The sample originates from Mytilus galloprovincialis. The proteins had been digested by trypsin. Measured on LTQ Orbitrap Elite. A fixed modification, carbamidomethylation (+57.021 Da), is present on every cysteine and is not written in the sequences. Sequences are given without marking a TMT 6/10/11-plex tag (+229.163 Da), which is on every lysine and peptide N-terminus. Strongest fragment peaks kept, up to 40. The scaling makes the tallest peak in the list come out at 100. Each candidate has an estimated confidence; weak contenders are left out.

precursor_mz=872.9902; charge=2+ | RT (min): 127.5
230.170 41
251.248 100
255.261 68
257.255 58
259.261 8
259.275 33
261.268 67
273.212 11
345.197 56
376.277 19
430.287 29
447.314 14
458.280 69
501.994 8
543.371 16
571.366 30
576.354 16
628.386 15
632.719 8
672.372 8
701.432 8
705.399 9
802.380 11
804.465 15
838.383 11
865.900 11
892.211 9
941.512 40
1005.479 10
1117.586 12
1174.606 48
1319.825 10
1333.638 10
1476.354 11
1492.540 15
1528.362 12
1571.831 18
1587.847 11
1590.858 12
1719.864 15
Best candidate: DLIGPTDVEEAK (confidence 99%)
Calculated mass: 1743.9660 Da | Error: -0.1 ppm | Intensity explained: 44% | Protein: Thioredoxin domain-containing protein 3 (MGAL_10B055723, A0A8B6CK30) | Location: 314-325 | Order not fixed by the main ion series: P5-D7
Peak labels:
230.170 41 cleaved tag
251.248 100 n/a
255.261 68 n/a
257.255 58 n/a
259.261 8 n/a
259.275 33 n/a
261.268 67 n/a
273.212 11 n/a
345.197 56 b1
376.277 19 y1
430.287 29 a2
447.314 14 y2
458.280 69 b2
501.994 8 n/a
543.371 16 a3
571.366 30 b3
576.354 16 y3
628.386 15 b4
632.719 8 n/a
672.372 8 n/a
701.432 8 n/a
705.399 9 y4
802.380 11 n/a
804.465 15 y5
838.383 11 n/a
865.900 11 n/a
892.211 9 n/a
941.512 40 b7
1005.479 10 n/a
1117.586 12 y8
1174.606 48 y9
1319.825 10 n/a
1333.638 10 n/a
1476.354 11 n/a
1492.540 15 n/a
1528.362 12 n/a
1571.831 18 n/a
1587.847 11 n/a
1590.858 12 n/a
1719.864 15 n/a